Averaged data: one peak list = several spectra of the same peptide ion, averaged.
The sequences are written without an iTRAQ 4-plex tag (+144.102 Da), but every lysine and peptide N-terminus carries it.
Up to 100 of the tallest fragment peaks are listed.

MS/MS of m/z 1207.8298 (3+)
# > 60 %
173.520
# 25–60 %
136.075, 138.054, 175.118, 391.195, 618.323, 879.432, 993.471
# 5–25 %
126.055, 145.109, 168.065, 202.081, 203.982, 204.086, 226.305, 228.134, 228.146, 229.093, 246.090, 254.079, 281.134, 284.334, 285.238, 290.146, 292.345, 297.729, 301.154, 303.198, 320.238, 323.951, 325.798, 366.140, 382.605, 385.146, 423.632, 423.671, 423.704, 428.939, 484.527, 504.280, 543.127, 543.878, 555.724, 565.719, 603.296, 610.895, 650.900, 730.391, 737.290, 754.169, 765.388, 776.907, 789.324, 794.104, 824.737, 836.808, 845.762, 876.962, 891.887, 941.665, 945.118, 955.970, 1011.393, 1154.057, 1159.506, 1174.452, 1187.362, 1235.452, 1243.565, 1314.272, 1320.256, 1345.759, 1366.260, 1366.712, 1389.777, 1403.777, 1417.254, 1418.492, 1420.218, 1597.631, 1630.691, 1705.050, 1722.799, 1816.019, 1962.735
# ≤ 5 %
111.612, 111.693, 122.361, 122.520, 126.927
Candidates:
  FNNM[+15.9949]NDDYSNQNNMNSNSNSYNNFNITDR | 0.90
PTMs: oxidation on M4
Formula: C143[13C]3H213N46[15N]O58S2
Explained intensity: 29%
Order not fixed by the main ion series: F1-D7, S9-N19, S20-Y21
Assigned peaks:
Y immonium: 136.075
whole tag: 145.109
y1: 175.118
y2: 290.146
y5-17^2: 301.154
y3: 391.195
y4: 504.280
b4-64: 603.296
y5: 618.323
y6: 765.388
y7: 879.432
y8: 993.471
b7: 1011.393
b8: 1174.452
y10: 1243.565

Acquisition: Material from Plasmodium falciparum was analysed. The peptide ions were fragmented by HCD.